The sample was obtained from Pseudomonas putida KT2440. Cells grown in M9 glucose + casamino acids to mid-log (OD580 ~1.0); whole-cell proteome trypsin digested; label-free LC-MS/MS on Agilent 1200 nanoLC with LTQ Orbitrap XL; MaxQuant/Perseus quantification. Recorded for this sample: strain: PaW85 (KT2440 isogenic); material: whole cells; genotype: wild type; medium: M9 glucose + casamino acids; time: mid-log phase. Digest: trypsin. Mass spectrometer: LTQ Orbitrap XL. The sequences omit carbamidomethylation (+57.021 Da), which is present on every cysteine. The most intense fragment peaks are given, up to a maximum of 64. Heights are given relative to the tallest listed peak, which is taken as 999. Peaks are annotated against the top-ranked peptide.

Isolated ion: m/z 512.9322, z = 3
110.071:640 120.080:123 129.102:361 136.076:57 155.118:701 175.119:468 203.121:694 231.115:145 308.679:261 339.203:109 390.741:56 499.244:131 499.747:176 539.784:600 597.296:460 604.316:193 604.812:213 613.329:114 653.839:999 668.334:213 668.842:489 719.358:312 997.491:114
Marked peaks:
175.119 → y1+
308.679 → y5++
539.784 → y9++
597.296 → y10++
653.839 → y11++
719.358 → y12++
231.115 → b2+
203.121 → a2+
136.076 → imm. Y
Proposed peptide: VMLDAYLDGRIDR
Estimated confidence: 0.99
Other candidates: -
Modified residues: none; Monoisotopic mass: 1535.7766 Da; Intensity explained: 52%; Backbone bonds with an ion: 6 of 12; Protein match: ATP synthase gamma chain (atpG, Q88BX3); Observed mass: 1535.775 Da